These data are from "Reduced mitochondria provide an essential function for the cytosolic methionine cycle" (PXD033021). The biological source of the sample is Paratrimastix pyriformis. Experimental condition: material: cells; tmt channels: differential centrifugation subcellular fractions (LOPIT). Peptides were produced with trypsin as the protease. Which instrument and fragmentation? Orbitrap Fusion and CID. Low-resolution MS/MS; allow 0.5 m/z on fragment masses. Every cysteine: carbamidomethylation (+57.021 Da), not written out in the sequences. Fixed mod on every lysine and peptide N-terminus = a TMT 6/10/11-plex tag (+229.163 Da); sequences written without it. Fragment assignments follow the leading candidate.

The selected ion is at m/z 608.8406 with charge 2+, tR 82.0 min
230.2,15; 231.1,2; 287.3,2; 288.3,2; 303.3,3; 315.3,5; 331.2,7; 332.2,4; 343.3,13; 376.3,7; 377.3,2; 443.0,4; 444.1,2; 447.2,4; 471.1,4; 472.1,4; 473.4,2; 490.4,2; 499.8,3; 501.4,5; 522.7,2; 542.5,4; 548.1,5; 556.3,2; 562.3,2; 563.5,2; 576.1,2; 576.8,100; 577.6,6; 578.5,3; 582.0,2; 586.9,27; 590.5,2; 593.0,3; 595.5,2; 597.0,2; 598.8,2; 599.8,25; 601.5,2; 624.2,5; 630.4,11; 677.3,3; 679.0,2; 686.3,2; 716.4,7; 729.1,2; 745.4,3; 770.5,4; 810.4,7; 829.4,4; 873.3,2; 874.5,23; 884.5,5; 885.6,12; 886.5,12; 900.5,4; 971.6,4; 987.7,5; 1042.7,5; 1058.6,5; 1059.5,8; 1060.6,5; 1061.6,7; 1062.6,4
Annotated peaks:
m/z 501.4: y5
m/z 630.4: y6
m/z 745.4: y7
m/z 874.5: y8
m/z 343.3: b1
m/z 716.4: b4
m/z 829.4: b5
m/z 900.5: b6
m/z 971.6: b7
m/z 1042.7: b8
m/z 315.3: a1
m/z 599.8: parent-18^2
Candidate: LEDELAAAR
Chance of being right: 0.99
PTMs: only the fixed ones | Monoisotopic mass: 1215.6662 Da | Backbone bonds with an ion: 8 of 8 | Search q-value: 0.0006 | Protein: ATP-dependent rRNA helicase RRP3 (PAPYR_2533, A0ABQ8URX5) | Position in protein: 2479-2487 | Taxon: Paratrimastix pyriformis | Residues the ladder does not order: none